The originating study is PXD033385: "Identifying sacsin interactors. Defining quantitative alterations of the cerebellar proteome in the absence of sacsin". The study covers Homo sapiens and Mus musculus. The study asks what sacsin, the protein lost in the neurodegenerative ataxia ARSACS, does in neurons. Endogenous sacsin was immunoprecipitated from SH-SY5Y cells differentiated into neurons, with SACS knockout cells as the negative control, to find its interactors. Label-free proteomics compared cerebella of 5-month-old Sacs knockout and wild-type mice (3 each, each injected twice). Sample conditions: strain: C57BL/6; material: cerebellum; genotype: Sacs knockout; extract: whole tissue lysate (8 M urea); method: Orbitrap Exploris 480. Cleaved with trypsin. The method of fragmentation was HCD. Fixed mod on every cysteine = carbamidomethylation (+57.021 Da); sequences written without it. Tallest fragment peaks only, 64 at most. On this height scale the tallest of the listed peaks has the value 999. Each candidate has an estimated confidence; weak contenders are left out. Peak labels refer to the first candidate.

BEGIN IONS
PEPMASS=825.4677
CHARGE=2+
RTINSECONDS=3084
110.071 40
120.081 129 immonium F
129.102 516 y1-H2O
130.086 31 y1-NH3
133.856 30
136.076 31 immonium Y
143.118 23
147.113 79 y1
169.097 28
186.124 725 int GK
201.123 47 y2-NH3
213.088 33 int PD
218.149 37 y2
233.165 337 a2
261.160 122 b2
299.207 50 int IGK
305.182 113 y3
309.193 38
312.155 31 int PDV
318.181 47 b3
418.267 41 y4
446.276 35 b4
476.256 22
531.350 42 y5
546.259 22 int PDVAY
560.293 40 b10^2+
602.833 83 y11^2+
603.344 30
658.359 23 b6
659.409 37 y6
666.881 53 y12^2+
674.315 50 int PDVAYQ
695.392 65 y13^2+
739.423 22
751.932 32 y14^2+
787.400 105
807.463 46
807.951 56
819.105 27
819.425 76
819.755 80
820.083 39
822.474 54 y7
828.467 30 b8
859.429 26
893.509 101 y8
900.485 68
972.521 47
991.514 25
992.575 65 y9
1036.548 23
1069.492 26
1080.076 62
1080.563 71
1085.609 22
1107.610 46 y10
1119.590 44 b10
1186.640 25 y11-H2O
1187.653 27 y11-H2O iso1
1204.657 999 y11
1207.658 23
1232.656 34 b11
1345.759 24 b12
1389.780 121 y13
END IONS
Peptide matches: {"FIGKPDVAYQLISAK": 0.99}
Modifications: none | Molecular formula: C78H124N18O21 | Error: +1.2 ppm | Matched intensity: 81% | Backbone bonds with an ion: 14 of 14 | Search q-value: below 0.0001 | Source protein: Synaptosomal-associated protein 47 (Snap47, Q8R570) | Organism: Mus musculus | Observed mass: 1648.921 Da